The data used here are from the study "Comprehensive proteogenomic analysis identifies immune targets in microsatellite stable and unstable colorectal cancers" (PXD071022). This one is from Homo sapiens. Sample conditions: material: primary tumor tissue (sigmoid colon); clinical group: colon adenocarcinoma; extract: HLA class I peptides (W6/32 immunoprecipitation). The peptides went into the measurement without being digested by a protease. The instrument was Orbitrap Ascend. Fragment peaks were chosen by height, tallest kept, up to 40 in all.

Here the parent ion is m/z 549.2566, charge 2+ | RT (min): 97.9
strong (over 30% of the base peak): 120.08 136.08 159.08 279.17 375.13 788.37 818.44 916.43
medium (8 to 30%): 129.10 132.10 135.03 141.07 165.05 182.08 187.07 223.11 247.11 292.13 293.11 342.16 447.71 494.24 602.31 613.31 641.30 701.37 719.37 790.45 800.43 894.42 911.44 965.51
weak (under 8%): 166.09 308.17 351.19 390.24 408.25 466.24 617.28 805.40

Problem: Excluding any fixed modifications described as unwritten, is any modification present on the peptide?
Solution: No.

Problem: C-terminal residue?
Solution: The residue is tyrosine (Y).

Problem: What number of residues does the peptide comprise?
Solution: It has 9 residues.

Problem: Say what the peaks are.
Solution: y(1) +Y 182.08, y(7) 911.44, b(2) +DA 187.07, b(5) +LGH 494.24, b(6) +F 641.30, b(7) +F 788.37, b(8) +Q 916.43, y(2)-H2O 292.13, y(2)-NH3 293.11, y(7)-NH3 894.42, y(7)-NH3^2+ 447.71, a(2) 159.08, a(5) 466.24, a(6) 613.31, int LGH 308.17, int GHF 342.16, F immonium 120.08, Y immonium 136.08

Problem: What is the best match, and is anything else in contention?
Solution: DALGHFFQY (confidence 99%)

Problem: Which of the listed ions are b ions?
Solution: b2, b5, b6, b7 and b8.

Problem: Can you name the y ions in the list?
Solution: y1 and y7.

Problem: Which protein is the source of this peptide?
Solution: E3 SUMO-protein ligase PIAS3 (PIAS3, Q9Y6X2), residues 554 to 562.

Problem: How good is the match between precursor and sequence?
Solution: Theory gives m/z 549.2562; the error is then +0.8 ppm.